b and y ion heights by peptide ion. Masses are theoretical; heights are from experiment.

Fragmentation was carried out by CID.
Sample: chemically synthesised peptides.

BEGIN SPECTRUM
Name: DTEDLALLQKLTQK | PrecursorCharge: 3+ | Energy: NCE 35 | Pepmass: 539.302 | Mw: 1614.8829
# ProductMz, Intensity, label
217.082, 12, b2
245.155, 1, y4^2
275.171, 1, y2
309.203, 1, y5^2
346.124, 2, b3
373.232, 1, y6^2
376.219, 2, y3
429.774, 8, y7^2
461.151, 4, b4
486.316, 5, y8^2
489.303, 3, y4
521.835, 54, y9^2
574.235, 3, b5
578.377, 14, y10^2
617.398, 1, y5
620.843, 1, b11^2
635.890, 62, y11^2
645.273, 1, b6
671.367, 1, b12^2
700.411, 100, y12^2
735.396, 1, b13^2
745.457, 2, y6
750.935, 2, y13^2
758.357, 1, b7
858.541, 1, y7
871.441, 1, b8
971.625, 1, y8
999.499, 1, b9
1042.662, 1, y9
1127.594, 1, b10
1240.678, 1, b11
END SPECTRUM

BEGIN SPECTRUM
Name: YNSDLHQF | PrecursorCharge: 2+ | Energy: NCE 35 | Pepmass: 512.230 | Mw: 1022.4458
# ProductMz, Intensity, label
166.086, 3, y1
278.114, 50, b2
294.145, 3, y2
330.161, 1, y5^2
365.146, 8, b3
373.677, 1, y6^2
429.691, 11, b7^2
431.204, 20, y3
480.173, 12, b4
544.288, 19, y4
593.257, 5, b5
659.315, 14, y5
730.315, 7, b6
746.347, 100, y6
858.374, 4, b7
860.390, 11, y7
END SPECTRUM

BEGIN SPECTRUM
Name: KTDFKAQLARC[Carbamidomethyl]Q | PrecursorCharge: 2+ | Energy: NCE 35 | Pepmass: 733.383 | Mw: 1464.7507
# ProductMz, Intensity, label
230.150, 1, b2
307.107, 4, y2
345.177, 11, b3
346.192, 3, b6^2
388.198, 1, y6^2
410.222, 4, b7^2
463.208, 24, y3
487.764, 8, y8^2
492.245, 10, b4
502.282, 3, b9^2
534.245, 20, y4
561.298, 21, y9^2
580.333, 12, b10^2
618.811, 25, y10^2
620.340, 28, b5
647.329, 35, y5
660.348, 90, b11^2
669.335, 100, y11^2
691.377, 27, b6
775.388, 37, y6
819.436, 8, b7
846.425, 75, y7
932.520, 11, b8
974.520, 19, y8
1003.557, 14, b9
1121.588, 54, y9
1159.658, 7, b10
1236.615, 10, y10
1319.689, 17, b11
1337.663, 11, y11
END SPECTRUM

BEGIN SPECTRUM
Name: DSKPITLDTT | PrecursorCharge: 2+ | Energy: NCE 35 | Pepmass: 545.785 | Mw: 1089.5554
# ProductMz, Intensity, label
203.066, 6, b2
221.113, 10, y2
331.161, 8, b3
336.140, 11, y3
378.219, 1, b7^2
428.214, 1, b4
435.732, 5, b8^2
444.755, 1, y8^2
449.224, 6, y4
486.256, 100, b9^2
488.271, 3, y9^2
541.298, 1, b5
550.272, 1, y5
642.346, 13, b6
663.356, 1, y6
755.430, 49, b7
760.409, 28, y7
870.457, 32, b8
888.504, 6, y8
971.504, 36, b9
END SPECTRUM

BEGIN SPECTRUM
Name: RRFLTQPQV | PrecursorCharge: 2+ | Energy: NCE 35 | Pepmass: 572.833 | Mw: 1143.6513
# ProductMz, Intensity, label
246.145, 8, y2
287.185, 1, b4^2
313.210, 12, b2
343.198, 100, y3
401.738, 39, b6^2
450.264, 20, b7^2
471.256, 3, y4
494.782, 1, y8^2
514.293, 67, b8^2
674.410, 3, b5
685.388, 1, y6
802.468, 35, b6
832.456, 7, y7
988.557, 7, y8
1027.580, 1, b8
END SPECTRUM

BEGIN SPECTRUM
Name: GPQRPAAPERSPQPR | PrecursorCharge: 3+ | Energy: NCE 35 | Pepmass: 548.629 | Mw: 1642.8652
# ProductMz, Intensity, label
175.119, 4, y1
200.619, 1, y3^2
220.124, 1, b4^2
249.145, 2, y4^2
268.651, 2, b5^2
272.172, 5, y2
283.140, 1, b3
292.661, 1, y5^2
304.169, 1, b6^2
339.688, 3, b7^2
370.712, 42, y6^2
388.214, 2, b8^2
400.230, 2, y3
435.233, 4, y7^2
439.241, 13, b4
452.735, 4, b9^2
483.759, 9, y8^2
497.283, 26, y4
519.278, 8, y9^2
530.786, 29, b10^2
554.797, 2, y10^2
574.302, 6, b11^2
584.315, 27, y5
603.323, 100, y11^2
607.331, 6, b6
622.828, 5, b12^2
678.368, 38, b7
681.373, 8, y12^2
686.858, 62, b13^2
735.384, 25, b14^2
740.416, 7, y6
745.403, 3, y13^2
775.421, 1, b8
793.929, 2, y14^2
869.459, 1, y7
904.464, 16, b9
966.512, 1, y8
1037.549, 1, y9
1060.565, 1, b10
1108.586, 1, y10
1147.597, 1, b11
END SPECTRUM

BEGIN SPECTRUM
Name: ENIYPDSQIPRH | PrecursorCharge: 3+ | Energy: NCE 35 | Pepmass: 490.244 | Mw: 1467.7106
# ProductMz, Intensity, label
156.077, 1, y1
205.119, 1, y3^2
244.093, 1, b2
312.178, 1, y2
325.690, 1, y5^2
357.177, 1, b3
369.206, 1, y6^2
409.231, 4, y3
426.720, 2, y7^2
475.246, 100, y8^2
520.240, 1, b4
522.315, 1, y4
556.778, 23, y9^2
613.320, 7, y10^2
617.293, 1, b5
650.373, 1, y5
657.328, 1, b11^2
670.341, 1, y11^2
732.320, 1, b6
737.405, 1, y6
819.352, 1, b7
852.432, 1, y7
947.411, 1, b8
949.485, 1, y8
1060.495, 1, b9
END SPECTRUM

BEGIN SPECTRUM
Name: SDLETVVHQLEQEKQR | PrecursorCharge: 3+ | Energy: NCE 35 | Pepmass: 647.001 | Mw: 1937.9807
# ProductMz, Intensity, label
203.066, 2, b2
216.140, 1, y3^2
280.661, 1, y4^2
303.178, 4, y2
316.150, 8, b3
344.690, 3, y5^2
409.212, 3, y6^2
431.272, 7, y3
441.222, 1, b8^2
445.193, 7, b4
465.754, 3, y7^2
505.251, 2, b9^2
529.783, 10, y8^2
546.241, 5, b5
560.315, 8, y4
561.793, 9, b10^2
598.313, 48, y9^2
626.314, 6, b11^2
647.847, 1, y10^2
688.374, 11, y5
690.344, 5, b12^2
697.381, 34, y11^2
744.377, 7, b7
747.905, 100, y12^2
754.865, 2, b13^2
812.426, 67, y13^2
817.416, 8, y6
868.968, 84, y14^2
881.436, 7, b8
926.482, 10, y15^2
930.500, 6, y7
1009.495, 12, b9
1058.559, 6, y8
1122.579, 3, b10
1195.618, 2, y9
1251.622, 3, b11
1379.680, 1, b12
1508.723, 1, b13
END SPECTRUM

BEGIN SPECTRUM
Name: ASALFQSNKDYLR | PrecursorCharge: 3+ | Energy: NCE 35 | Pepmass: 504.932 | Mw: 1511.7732
# ProductMz, Intensity, label
159.076, 4, b2
175.119, 1, y1
226.137, 1, y3^2
230.114, 2, b3
283.650, 1, y4^2
288.203, 1, y2
343.198, 5, b4
347.698, 1, y5^2
404.719, 1, y6^2
448.235, 6, y7^2
451.266, 3, y3
474.251, 2, b9^2
490.266, 3, b5
512.265, 2, y8^2
531.764, 2, b10^2
566.293, 5, y4
585.799, 32, y9^2
613.296, 1, b11^2
618.325, 2, b6
642.341, 38, y10^2
669.838, 3, b12^2
677.859, 100, y11^2
694.388, 1, y5
705.357, 1, b7
721.375, 15, y12^2
808.431, 1, y6
819.400, 1, b8
895.463, 1, y7
947.495, 1, b9
1023.522, 1, y8
1062.521, 1, b10
1225.585, 1, b11
END SPECTRUM

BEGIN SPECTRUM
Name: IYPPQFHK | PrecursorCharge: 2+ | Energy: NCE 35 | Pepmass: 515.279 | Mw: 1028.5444
# ProductMz, Intensity, label
147.113, 1, y1
277.155, 15, b2
280.153, 1, y4^2
284.172, 1, y2
374.207, 1, b3
377.206, 100, y6^2
431.240, 1, y3
442.227, 1, b7^2
458.737, 4, y7^2
471.260, 1, b4
559.299, 1, y4
599.319, 1, b5
656.352, 4, y5
746.387, 1, b6
753.404, 56, y6
883.446, 1, b7
916.468, 1, y7
END SPECTRUM